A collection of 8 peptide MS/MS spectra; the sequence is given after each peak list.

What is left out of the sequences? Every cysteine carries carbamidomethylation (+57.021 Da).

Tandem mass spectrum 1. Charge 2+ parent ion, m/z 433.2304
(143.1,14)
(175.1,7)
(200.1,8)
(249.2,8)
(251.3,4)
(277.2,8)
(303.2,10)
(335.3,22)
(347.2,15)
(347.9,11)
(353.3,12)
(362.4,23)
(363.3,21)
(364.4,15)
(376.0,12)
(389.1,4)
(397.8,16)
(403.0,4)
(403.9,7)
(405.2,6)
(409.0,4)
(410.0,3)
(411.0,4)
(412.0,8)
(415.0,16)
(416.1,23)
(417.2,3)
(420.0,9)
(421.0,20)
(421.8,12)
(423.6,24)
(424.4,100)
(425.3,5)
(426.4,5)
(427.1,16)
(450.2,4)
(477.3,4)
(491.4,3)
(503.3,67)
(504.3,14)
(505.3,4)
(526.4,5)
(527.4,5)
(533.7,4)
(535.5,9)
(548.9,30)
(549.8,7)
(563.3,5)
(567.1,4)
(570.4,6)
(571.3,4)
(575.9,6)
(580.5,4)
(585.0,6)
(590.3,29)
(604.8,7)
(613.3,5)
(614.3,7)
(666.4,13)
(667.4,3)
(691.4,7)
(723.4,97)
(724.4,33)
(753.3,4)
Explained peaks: b2 at 143.1, y1 at 175.1, b3 at 200.1, y2 at 303.2, y6-H2O²⁺ at 353.3, y6²⁺ at 362.4, y7²⁺ at 397.8, y3 at 416.1, y3 M+1 at 417.2, prec-H2O²⁺ at 424.4, b5 at 450.2, y4 at 503.3, y4 M+1 at 504.3, b6 at 563.3, y5 at 666.4, y5 M+1 at 667.4, b7 at 691.4, y6 at 723.4, y6 M+1 at 724.4
Candidate: AAGYSLQR (confidence 99%)
Chemical formula: C37H60N12O12; Precursor mass error: +1.0 ppm; Bond coverage: 7 of 7

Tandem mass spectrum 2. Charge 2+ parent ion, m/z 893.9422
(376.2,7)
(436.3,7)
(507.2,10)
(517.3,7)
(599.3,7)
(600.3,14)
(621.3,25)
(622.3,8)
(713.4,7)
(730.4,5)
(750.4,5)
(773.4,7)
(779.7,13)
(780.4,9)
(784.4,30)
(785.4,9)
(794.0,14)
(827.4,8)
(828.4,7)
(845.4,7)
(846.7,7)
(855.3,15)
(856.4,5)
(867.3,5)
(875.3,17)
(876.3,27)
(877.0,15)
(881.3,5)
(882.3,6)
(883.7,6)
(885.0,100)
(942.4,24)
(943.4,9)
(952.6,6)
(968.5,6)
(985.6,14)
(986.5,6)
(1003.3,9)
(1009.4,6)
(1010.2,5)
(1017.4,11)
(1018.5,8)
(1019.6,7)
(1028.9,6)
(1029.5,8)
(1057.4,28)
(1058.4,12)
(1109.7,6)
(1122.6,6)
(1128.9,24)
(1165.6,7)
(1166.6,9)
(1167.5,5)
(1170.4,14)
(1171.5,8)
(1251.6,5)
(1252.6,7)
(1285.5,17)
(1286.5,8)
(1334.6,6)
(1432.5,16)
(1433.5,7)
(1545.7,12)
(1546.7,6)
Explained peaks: y3 at 436.3, y4 at 507.2, b5-H2O at 599.3, b5-NH3 at 600.3, y5 at 621.3, y5 M+1 at 622.3, b6-NH3 at 713.4, b6 at 730.4, y13²⁺ at 773.4, y6 at 784.4, y6 M+1 at 785.4, b7-H2O at 827.4, b7 at 845.4, y7 at 855.3, y7 M+1 at 856.4, prec-H2O²⁺ at 885.0, y8 at 942.4, y8 M+1 at 943.4, b9 at 1003.3, y9 at 1057.4, y9 M+1 at 1058.4, b10 at 1166.6, b10 M+1 at 1167.5, y10 at 1170.4, y10 M+1 at 1171.5, a11 at 1252.6, y11 at 1285.5, y11 M+1 at 1286.5, b12-NH3 at 1334.6, y12 at 1432.5, y12 M+1 at 1433.5, y13 at 1545.7, y13 M+1 at 1546.7
Candidate: QILFDLDSAYNAFNR (confidence 99%)
Chemical formula: C81H119N21O25; Precursor mass error: +0.7 ppm; Bond coverage: 11 of 14

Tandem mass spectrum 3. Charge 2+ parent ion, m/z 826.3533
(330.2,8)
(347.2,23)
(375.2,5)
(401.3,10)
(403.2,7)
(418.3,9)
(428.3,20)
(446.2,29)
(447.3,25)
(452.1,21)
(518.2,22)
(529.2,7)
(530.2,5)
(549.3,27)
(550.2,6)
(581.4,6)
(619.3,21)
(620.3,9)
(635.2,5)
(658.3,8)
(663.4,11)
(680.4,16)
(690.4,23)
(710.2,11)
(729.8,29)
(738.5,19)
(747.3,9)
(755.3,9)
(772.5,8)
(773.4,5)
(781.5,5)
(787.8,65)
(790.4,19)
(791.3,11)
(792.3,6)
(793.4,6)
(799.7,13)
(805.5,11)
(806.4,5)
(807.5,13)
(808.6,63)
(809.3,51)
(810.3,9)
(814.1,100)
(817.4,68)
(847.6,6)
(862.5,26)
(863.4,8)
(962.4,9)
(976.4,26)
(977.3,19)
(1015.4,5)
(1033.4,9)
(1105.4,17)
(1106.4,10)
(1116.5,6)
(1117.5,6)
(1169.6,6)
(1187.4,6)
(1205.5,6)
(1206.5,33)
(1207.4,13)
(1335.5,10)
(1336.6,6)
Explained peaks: y8²⁺ at 403.2, a5 at 418.3, b5-H2O at 428.3, b5 at 446.2, y4 at 447.3, y5 at 518.2, b6-H2O at 529.2, y6 at 619.3, y6 M+1 at 620.3, b7-H2O at 658.3, y7 at 690.4, y15-H2O²⁺ at 738.5, y15²⁺ at 747.3, b8 at 790.4, b8 M+1 at 791.3, y8 at 805.5, y8 M+1 at 806.4, prec-H2O²⁺ at 817.4, y9 at 862.5, y9 M+1 at 863.4, b10 at 962.4, y10 at 976.4, y10 M+1 at 977.3, b11-H2O at 1015.4, b11 at 1033.4, y11 at 1105.4, y11 M+1 at 1106.4, b12-H2O at 1116.5, b13-H2O at 1187.4, b13 at 1205.5, y12 at 1206.5, y12 M+1 at 1207.4, y13 at 1335.5, y13 M+1 at 1336.6
Candidate: ASGTETENGDATAGENK (confidence 99%)
Chemical formula: C63H102N20O32; Precursor mass error: -2.9 ppm; Bond coverage: 11 of 16

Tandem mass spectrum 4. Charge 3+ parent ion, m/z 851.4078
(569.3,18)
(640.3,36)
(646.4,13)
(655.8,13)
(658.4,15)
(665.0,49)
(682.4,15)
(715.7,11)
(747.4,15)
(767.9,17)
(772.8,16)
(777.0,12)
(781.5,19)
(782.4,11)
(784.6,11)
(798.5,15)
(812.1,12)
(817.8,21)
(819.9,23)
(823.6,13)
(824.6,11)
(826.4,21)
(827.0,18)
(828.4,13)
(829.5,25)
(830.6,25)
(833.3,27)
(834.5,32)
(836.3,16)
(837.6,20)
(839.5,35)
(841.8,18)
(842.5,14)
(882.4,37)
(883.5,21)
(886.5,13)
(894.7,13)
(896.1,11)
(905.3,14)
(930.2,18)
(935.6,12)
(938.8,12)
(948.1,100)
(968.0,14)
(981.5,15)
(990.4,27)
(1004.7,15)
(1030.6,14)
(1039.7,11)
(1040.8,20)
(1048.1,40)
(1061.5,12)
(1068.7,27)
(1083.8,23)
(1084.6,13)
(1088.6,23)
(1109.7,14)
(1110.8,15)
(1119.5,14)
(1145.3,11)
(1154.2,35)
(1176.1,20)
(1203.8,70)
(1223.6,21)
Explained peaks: b7-H2O at 640.3, y6 at 646.4, b7 at 658.4, y7 at 747.4, b9 at 826.4, y8 at 834.5, y18²⁺ at 948.1, y19²⁺ at 1004.7, y20²⁺ at 1048.1, y21²⁺ at 1083.8, b23²⁺ at 1154.2, b24²⁺ at 1203.8
Candidate: ALMAASIPAESSEEMEASTETGLVK (confidence 90%)
Chemical formula: C106H178N26O42S2; Precursor mass error: -0.7 ppm; Bond coverage: 10 of 24

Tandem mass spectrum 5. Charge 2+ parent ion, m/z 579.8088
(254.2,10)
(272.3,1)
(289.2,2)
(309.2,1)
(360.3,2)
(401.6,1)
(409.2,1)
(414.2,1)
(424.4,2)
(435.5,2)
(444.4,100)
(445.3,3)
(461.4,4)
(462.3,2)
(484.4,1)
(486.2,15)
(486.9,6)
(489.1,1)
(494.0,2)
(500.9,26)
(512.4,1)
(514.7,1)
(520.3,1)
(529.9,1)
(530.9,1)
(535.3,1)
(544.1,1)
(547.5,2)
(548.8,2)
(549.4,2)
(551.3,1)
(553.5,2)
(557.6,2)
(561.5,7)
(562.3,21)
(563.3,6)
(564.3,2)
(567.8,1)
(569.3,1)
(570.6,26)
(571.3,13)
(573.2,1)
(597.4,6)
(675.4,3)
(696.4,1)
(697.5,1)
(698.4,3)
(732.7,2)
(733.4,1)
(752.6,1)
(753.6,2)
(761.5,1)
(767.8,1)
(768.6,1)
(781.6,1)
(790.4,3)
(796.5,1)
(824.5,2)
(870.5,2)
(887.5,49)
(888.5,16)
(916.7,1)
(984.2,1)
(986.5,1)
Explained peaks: b3-H2O at 254.2, y3 at 360.3, y8²⁺ at 444.4, y4 at 461.4, y9²⁺ at 500.9, y5 at 562.3, y5 M+1 at 563.3, prec-H2O²⁺ at 570.6, b6 at 597.4, y6 at 675.4, b7 at 698.4, y7 at 790.4, y8 at 887.5, y8 M+1 at 888.5
Candidate: GTLPDITTANR (confidence 99%)
Chemical formula: C48H83N15O18; Precursor mass error: -0.9 ppm; Bond coverage: 7 of 10

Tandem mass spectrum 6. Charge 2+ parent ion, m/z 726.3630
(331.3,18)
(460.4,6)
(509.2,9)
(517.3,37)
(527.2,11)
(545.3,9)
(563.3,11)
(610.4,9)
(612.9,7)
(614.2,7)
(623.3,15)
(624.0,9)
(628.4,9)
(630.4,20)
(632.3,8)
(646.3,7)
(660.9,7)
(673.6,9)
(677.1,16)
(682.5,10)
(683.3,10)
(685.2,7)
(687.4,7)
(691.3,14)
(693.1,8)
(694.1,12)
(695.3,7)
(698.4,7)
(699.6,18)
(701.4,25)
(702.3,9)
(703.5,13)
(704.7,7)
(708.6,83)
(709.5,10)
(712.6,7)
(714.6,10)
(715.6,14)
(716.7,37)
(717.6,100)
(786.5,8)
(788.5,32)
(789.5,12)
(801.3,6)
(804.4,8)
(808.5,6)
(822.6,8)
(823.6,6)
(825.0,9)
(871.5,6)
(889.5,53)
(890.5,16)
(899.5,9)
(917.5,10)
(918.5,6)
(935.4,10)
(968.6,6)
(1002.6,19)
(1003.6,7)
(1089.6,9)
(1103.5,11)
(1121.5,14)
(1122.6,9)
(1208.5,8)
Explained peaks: y3 at 331.3, y4 at 460.4, y5 at 517.3, b6-H2O at 545.3, b6 at 563.3, y6 at 630.4, y13²⁺ at 632.3, b7-H2O at 646.3, y7 at 701.4, y7 M+1 at 702.3, prec-H2O²⁺ at 717.6, y8 at 788.5, y8 M+1 at 789.5, b9-H2O at 804.4, b9 at 822.6, y9-H2O at 871.5, y9 at 889.5, y9 M+1 at 890.5, b10-H2O at 917.5, b10 at 935.4, y10 at 1002.6, y10 M+1 at 1003.6, y11 at 1089.6, b12-H2O at 1103.5, b12 at 1121.5, b12 M+1 at 1122.6, b13 at 1208.5
Candidate: TSSSSLTSALGESPK (confidence 99%)
Chemical formula: C59H102N16O26; Precursor mass error: -2.5 ppm; Bond coverage: 11 of 14

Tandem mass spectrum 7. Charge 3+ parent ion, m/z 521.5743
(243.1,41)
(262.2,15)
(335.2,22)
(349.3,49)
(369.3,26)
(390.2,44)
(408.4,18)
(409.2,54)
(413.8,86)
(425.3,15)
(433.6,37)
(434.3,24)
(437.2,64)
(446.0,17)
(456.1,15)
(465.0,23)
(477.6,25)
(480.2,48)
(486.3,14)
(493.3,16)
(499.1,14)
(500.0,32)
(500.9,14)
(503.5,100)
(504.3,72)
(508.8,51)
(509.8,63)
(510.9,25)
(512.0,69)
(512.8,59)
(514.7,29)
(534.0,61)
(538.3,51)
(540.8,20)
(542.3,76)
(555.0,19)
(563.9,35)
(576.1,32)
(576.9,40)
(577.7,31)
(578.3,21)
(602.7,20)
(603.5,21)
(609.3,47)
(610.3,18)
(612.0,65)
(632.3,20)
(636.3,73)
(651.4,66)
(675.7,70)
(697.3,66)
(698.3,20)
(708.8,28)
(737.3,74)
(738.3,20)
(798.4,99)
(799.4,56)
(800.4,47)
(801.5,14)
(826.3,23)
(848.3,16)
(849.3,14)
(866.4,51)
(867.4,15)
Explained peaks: y2 at 262.2, b6²⁺ at 349.3, y6²⁺ at 369.3, y3 at 409.2, b7²⁺ at 413.8, y7²⁺ at 433.6, b4 at 437.2, b8²⁺ at 477.6, y4 at 480.2, b9²⁺ at 542.3, y9²⁺ at 563.9, b10²⁺ at 577.7, y5 at 609.3, y5 M+1 at 610.3, b11²⁺ at 651.4, b6 at 697.3, b6 M+1 at 698.3, b12²⁺ at 708.8, y6 at 737.3, y6 M+1 at 738.3, b7 at 826.3, y7-H2O at 848.3, y7 at 866.4, y7 M+1 at 867.4
Candidate: HGLEPYEQEAFDK (confidence 99%)
Chemical formula: C70H99N17O24; Precursor mass error: -2.4 ppm; Bond coverage: 8 of 12

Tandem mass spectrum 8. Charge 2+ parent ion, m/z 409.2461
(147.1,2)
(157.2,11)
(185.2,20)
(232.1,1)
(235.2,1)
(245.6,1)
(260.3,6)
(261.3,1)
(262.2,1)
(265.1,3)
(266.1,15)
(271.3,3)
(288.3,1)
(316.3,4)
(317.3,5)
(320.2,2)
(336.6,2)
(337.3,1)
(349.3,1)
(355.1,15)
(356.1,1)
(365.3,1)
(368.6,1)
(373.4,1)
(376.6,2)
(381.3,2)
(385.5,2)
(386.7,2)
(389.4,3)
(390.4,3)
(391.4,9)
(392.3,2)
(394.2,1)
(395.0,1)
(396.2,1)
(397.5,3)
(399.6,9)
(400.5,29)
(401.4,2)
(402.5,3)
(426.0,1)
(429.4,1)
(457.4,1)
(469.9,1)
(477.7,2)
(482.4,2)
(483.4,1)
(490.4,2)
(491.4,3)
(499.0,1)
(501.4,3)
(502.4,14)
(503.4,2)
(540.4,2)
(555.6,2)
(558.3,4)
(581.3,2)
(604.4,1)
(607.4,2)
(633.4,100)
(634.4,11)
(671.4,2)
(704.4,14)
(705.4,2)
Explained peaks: a2 at 157.2, b2 at 185.2, y2 at 260.3, b3 at 316.3, y5²⁺ at 317.3, y3 at 389.4, prec-H2O²⁺ at 400.5, y4 at 502.4, y4 M+1 at 503.4, b5 at 558.3, y5 at 633.4, y5 M+1 at 634.4, y6 at 704.4, y6 M+1 at 705.4
Candidate: LAMLELK (confidence 99%)
Chemical formula: C37H68N8O10S; Precursor mass error: -0.3 ppm; Bond coverage: 5 of 6

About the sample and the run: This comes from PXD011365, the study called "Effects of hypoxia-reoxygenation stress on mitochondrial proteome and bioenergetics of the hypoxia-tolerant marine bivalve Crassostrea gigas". The sample analysed here came from Magallana gigas. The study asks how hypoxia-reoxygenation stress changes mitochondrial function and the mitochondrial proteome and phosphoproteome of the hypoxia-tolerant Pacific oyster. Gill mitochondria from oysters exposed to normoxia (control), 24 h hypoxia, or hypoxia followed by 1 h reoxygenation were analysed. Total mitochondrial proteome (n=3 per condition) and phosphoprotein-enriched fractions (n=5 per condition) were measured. Proteolysis: trypsin. Low-resolution MS/MS; allow 0.5 m/z on fragment masses.